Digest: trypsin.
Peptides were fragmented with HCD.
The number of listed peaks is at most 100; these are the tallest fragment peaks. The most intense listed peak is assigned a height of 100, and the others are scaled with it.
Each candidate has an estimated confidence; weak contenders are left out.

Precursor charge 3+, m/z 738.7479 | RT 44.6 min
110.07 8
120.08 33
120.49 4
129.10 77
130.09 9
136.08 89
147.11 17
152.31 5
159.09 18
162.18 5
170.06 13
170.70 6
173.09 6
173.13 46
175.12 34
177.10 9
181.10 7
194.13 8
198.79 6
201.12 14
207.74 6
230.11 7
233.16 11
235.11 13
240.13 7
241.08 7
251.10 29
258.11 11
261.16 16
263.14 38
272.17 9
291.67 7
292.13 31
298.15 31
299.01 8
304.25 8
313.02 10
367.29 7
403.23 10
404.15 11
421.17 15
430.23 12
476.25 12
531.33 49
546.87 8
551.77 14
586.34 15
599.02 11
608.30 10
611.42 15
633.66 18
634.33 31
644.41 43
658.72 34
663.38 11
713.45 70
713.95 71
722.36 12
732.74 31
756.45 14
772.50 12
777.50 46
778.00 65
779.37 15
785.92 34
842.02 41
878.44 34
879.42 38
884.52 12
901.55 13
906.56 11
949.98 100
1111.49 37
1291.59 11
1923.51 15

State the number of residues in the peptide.
19 amino acid residues.

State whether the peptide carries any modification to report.
Yes. To be listed: cyclisation to pyroglutamate on the N-terminus.

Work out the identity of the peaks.
175.12 y1 +R, 531.33 y5, 644.41 y6 +L, 772.50 y7 +K, 901.55 y8 +E, 713.45 y13++, 777.50 y14++ +K, 842.02 y15++ +E, 658.72 y17+++ +YQ, 241.08 b2 +(-17.03)-QE, 404.15 b3 +Y, 785.92 b13++, 884.52 y8-NH3, 732.74 prec-H2O+++, 421.17 internal EYQ, 136.08 Imm-Y, 713.95 y13++ isotope, 778.00 y14++ isotope

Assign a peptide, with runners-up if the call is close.
(-17.03)-QEYQEKGVRVLEKLGVTVR
Probability correct: 99%
Could also be: none close